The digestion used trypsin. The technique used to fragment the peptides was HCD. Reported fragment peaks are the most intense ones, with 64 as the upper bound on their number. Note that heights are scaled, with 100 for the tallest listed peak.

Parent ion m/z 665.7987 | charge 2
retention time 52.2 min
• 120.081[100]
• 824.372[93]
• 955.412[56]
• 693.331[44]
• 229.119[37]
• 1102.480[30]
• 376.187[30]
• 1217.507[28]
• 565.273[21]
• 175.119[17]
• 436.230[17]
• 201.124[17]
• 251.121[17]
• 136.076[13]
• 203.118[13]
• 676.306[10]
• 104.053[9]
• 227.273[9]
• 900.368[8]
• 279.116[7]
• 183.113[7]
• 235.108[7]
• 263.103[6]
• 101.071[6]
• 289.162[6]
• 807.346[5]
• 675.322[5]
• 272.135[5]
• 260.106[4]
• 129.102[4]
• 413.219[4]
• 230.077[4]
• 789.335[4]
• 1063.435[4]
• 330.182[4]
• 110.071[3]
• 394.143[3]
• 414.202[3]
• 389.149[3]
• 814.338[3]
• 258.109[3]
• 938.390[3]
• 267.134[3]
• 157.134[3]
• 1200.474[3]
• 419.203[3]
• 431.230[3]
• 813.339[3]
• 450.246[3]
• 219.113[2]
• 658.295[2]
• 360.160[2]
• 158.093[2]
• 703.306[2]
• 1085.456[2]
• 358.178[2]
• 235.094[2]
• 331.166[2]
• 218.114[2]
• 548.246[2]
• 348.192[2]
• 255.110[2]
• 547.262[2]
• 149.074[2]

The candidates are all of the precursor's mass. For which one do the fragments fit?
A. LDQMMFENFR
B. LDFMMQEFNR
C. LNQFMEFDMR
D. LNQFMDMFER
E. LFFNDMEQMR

Answer: B

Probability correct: 99%
Ions assigned:
- 120.08: immonium F
- 824.37: y6
- 955.41: y7
- 693.33: y5
- 229.12: b2
- 1102.48: y8
- 376.19: b3
- 1217.51: y9
- 565.27: y4
- 175.12: y1
- 436.23: y3
- 201.12: a2
- 251.12: int(FM-CO)
- 676.31: y5-NH3
- 104.05: immonium M
- 279.12: int(FM)
- 235.11: int(DF-CO)
- 263.10: int(DF)
- 101.07: immonium Q
- 289.16: y2
- 807.35: y6-NH3
- 675.32: y5-H2O
- 272.14: y2-NH3
- 260.11: int(MQ)
- 394.14: int(DFM)
- 389.15: int(MQE)
- 258.11: int(QE)
- 938.39: y7-NH3
- 1200.47: y9-NH3
- 419.20: y3-NH3
- 158.09: y1-NH3
- 1085.46: y8-NH3
- 358.18: b3-H2O
- 548.25: y4-NH3
- 348.19: a3
- 547.26: y4-H2O